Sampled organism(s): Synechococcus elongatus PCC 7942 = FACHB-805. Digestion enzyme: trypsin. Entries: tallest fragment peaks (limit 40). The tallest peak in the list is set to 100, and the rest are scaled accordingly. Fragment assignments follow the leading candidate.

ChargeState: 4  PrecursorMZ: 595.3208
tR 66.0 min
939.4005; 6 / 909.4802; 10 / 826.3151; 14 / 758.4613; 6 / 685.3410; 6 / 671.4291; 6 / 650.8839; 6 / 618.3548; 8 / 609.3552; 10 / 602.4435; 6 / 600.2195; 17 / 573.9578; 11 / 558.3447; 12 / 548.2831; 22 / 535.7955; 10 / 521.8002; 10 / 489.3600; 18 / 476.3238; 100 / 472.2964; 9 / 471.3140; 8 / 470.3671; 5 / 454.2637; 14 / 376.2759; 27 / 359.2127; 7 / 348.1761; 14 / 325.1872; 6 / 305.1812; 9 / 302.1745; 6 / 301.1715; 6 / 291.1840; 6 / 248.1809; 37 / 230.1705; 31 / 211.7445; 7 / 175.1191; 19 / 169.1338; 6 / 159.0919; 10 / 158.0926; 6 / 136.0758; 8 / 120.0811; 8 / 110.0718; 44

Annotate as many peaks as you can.
y(1) at 175.12; y(4) at 548.28; y(5) at 685.34; b(1) at 359.21; b(2) at 472.30; b(3) at 609.36; b(3)++ at 305.18; b(6)++ at 454.26; b(7)++ at 535.80; y(1)-NH3 at 158.09; internal PVQ at 325.19; Imm-H at 110.07; Imm-F at 120.08; Imm-Y at 136.08; Imm-W at 159.09; tag ion at 230.17

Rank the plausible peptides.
{"(tmt)-ELHLQGYPVQIWHPFER": 0.99}

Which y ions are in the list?
y1, y4 and y5.

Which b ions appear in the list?
b1, b2, b3, b6 and b7.

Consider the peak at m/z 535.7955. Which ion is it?
The peak at m/z 535.7955 comes from b(7)++, that is, the first 7 residues (ELHLQGY), charge 2+.

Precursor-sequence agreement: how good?
That is an error of +0.3 ppm, since the calculated m/z is 595.3206.